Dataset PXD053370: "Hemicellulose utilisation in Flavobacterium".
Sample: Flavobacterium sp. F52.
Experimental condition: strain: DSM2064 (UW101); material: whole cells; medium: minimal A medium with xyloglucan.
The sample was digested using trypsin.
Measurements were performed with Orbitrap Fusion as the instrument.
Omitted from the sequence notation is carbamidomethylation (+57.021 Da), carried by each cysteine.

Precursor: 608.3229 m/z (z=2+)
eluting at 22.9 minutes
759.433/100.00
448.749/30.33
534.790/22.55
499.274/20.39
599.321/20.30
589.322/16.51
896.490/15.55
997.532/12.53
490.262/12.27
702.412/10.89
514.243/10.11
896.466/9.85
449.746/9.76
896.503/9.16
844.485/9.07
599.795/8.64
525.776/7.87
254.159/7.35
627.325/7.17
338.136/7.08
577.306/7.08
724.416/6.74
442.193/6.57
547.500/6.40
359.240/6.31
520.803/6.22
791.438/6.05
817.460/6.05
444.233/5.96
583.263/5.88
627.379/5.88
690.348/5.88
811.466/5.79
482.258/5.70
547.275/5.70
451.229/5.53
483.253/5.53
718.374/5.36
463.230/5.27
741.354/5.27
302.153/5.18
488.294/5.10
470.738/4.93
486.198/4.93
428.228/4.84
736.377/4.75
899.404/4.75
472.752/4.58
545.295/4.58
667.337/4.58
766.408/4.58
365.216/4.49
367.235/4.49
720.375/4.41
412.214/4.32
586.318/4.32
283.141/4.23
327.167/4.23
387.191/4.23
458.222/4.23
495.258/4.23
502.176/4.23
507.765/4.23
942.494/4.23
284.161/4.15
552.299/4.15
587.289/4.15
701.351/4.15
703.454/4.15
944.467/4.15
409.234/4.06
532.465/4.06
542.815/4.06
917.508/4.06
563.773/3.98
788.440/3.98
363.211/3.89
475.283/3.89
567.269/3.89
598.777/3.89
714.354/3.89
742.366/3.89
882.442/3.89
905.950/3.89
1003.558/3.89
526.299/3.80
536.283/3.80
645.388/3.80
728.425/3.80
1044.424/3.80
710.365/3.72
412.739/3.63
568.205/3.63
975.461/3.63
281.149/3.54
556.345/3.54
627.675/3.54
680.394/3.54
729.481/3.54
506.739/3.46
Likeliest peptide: FATHGLTEALR, 99%
Modifications: none; Molecular formula: C54H86N16O16; Calculated monoisotopic mass: 1214.6408 Da; Share of listed intensity explained: 41%; Precursor neutral mass: 1214.631 Da
Ion assignments: b3-H2O at 302.153; y3 at 359.240; y8++ at 448.749; y9-H2O++ at 490.262; y9++ at 499.274; b5 at 514.243; y10++ at 534.790; y5 at 589.322; p-H2O++ at 599.321; b6 at 627.325; y6 at 702.412; b7-H2O at 710.365; y7 at 759.433; y8 at 896.490; y9 at 997.532